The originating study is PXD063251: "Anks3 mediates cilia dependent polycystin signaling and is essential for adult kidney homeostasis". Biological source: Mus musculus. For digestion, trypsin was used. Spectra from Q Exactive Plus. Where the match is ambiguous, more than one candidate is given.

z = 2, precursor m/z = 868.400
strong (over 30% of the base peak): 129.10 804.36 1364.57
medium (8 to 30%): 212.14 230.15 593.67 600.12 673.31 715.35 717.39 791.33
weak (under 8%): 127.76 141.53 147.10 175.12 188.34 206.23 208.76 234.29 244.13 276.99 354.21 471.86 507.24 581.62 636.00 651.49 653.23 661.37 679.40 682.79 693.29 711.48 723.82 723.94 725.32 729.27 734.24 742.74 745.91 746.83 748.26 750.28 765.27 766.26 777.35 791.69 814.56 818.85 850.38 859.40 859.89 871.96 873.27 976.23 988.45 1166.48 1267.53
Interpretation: AATKPTTNEEGESC(pam)AR [40%]
Matched peaks: 175.12 -> y(1); 244.13 -> b(3); 354.21 -> b(4)-H2O; 507.24 -> y(4); 682.79 -> y(12) 2+; 693.29 -> y(6); 746.83 -> y(13) 2+; 859.40 -> precursor-H2O 2+; 859.89 -> precursor-NH3 2+; 1166.48 -> y(10); 1267.53 -> y(11); 1364.57 -> y(12)